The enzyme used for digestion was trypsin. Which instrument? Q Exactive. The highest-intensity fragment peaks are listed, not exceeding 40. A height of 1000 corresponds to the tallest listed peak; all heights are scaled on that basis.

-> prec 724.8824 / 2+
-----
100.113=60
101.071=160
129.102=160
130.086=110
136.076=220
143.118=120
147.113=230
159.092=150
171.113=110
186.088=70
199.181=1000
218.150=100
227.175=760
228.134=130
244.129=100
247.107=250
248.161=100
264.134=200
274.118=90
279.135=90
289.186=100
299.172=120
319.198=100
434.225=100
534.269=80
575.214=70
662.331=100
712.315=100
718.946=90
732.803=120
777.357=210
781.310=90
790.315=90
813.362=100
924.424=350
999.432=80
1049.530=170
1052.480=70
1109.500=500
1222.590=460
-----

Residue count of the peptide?
A total of 13 residues.

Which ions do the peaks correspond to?
imm Q at 101.07, y1-H2O at 129.10, y1-NH3 at 130.09, internal-LG-CO at 143.12, y1 at 147.11, internal-LG at 171.11, internal-GQ at 186.09, a2 at 199.18, y2 at 218.15, b2 at 227.18, y3 at 289.19, internal-LGQ at 299.17, y5 at 534.27, y6 at 662.33, y7 at 777.36, y8 at 924.42, y9 at 1052.48, y10 at 1109.50, y11 at 1222.59

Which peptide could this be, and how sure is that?
IILGQFDQNMAAK - very high

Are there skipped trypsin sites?
Missed cleavages: none.

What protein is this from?
Gamma-aminobutyric acid type B receptor subunit 2 (Gabbr2, Q80T41), residues 249 to 261.